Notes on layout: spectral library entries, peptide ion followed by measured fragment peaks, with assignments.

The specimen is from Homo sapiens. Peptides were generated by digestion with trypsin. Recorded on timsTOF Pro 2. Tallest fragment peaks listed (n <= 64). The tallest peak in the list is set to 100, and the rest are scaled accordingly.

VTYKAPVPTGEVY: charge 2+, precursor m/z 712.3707
258.173 10
261.129 13
295.174 11
298.113 9
379.215 17
397.262 9
408.624 11
458.269 11
460.208 8
470.489 8
484.237 15 internal PTGEV
492.276 8 b4
495.698 12
499.286 11
529.139 14
546.334 10
550.280 12
558.297 9
559.326 26
563.319 28 b5
581.770 9
607.724 12
625.755 9
635.541 11
645.320 11
651.277 9
660.366 24 b6
665.305 90 y6
688.401 15
690.849 9
694.801 9
695.377 9
697.423 10
715.001 9
723.318 10
726.779 15
740.384 16
759.437 100 b7
759.555 8
760.452 29
765.379 9
795.544 9
808.398 11
810.460 12
813.476 11
893.425 8
942.475 11
944.478 14
975.520 9
1014.547 26 b10
1016.536 11
1042.551 9 y10-H2O
1044.538 9
1123.546 15
1143.593 100 b11
1147.330 8
1214.701 22
1223.603 16 y11
1225.634 11 b12-NH3
1254.458 20
1351.614 11
1362.610 18
1406.530 34
1992.838 14
Assignment confidence: 99%

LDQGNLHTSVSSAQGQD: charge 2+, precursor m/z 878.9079
262.098 2
301.124 3
319.140 2
447.187 4 y4
495.178 2
518.219 4 y5
588.226 2 y6-NH3
596.236 2
606.851 2
620.316 3
657.333 2
661.293 2
665.289 2
667.349 2
672.330 2
674.263 5 y7-H2O
692.280 4 y7
703.332 2
711.366 3
720.346 2
730.876 4
740.347 7
750.397 3 a7
754.351 2
755.904 3
756.858 5
770.846 2
778.377 3 b7
804.382 4
810.424 2
812.892 4
831.428 2
832.294 2
838.291 4
841.309 3
841.414 6
845.302 3
851.422 3
862.370 6
907.349 2
945.462 2
966.479 3 b9
1023.459 2
1047.520 5 b10-H2O
1066.528 7
1082.456 4
1152.580 3 b11
1205.592 2
1208.487 2
1221.749 2
1239.601 4 b12
1281.635 3
1293.629 3 b13-NH3
1310.639 9 b13
1438.702 11 b14
1440.706 2
1495.719 7 b15
1623.773 6 b16
1690.599 4
1694.605 4
1707.606 5
1737.583 4
1738.793 12
1756.807 100 precursor
Assignment confidence: 99%

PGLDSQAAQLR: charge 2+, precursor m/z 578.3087
268.162 5 b3
315.166 3
383.191 9 b4
413.202 3
416.258 5 y3
431.189 4
436.218 4 y8-NH3++
467.200 3
487.294 9 y4
516.180 4
534.278 3
547.300 8
549.188 3
558.333 15 y5
568.234 4
569.302 14 precursor-H2O++
570.806 4
571.271 7
581.269 5
597.342 3
600.229 3
619.291 4
652.304 4
663.355 4
668.273 3
669.315 12 b7
686.397 7 y6
687.386 3
700.338 4
726.393 7
743.384 4
756.406 7 y7-NH3
771.380 3
773.427 41 y7
776.444 5
778.268 3
780.374 3
781.429 6
793.358 3
798.447 5
814.423 3
823.451 6
825.421 4
833.341 7
841.444 17
844.427 3
857.513 4
888.449 56 y8
895.388 7
897.444 5
900.503 4
910.446 3
929.444 4
938.467 3
940.405 6
949.434 4
956.502 8
984.381 5
1002.539 4
1017.409 4
1058.550 19 y10
1155.608 100 precursor
1157.606 32
1197.630 7
Assignment confidence: 99%